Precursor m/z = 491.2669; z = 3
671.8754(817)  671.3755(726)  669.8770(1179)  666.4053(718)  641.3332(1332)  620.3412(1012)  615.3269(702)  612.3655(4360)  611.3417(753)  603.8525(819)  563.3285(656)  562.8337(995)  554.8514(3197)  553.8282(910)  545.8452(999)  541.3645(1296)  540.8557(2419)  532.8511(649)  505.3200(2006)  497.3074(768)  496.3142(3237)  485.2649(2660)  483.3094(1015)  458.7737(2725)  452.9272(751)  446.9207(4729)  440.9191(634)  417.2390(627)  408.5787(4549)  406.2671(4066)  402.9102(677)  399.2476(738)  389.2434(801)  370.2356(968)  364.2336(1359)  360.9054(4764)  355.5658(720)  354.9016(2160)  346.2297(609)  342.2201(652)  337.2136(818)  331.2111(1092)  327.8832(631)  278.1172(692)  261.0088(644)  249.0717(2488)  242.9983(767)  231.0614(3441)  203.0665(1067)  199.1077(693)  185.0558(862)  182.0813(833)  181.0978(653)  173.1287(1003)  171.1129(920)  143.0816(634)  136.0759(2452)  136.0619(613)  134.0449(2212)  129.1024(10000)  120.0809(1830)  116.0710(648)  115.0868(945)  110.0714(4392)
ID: RRGVTIKPTVDDD
ID confidence: confident
Modifications: none; Theoretical neutral mass: 1470.7791 Da; Error: -0.1 ppm; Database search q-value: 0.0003
Fragment annotation: [(612.3655, "b(11)(2+)"), (406.2671, "b(7)(2+)"), (231.0614, "y(2)-18"), (496.3142, "b(9)-18(2+)"), (554.8514, "b(10)(2+)"), (485.2649, "parent-18(3+)"), (249.0717, "y(2)"), (134.0449, "y(1)"), (505.3200, "b(9)(2+)"), (669.8770, "b(12)(2+)"), (545.8452, "b(10)-18(2+)"), (370.2356, "b(3)"), (603.8525, "b(11)-17(2+)"), (666.4053, "b(6)-17"), (342.2201, "b(6)(2+)")]

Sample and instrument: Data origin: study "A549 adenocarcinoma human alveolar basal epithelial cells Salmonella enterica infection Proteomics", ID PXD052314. The study's record names Escherichia coli and Homo sapiens. The study asks whether proteasome-derived peptides act as antimicrobial defense peptides and how proteasome composition changes during bacterial infection. A549 lung epithelial cells were infected with Salmonella enterica for 1 or 4 hours in triplicate and analysed by whole-cell shotgun proteomics, peptidomics of proteasome-derived peptides (MAPP) and proteasome pull-down proteomics. Sample details: strain: A549; material: cells. Data were acquired on peptides that had not been treated with a protease. Instrument used: Orbitrap Exploris 480. Fragmentation used: HCD.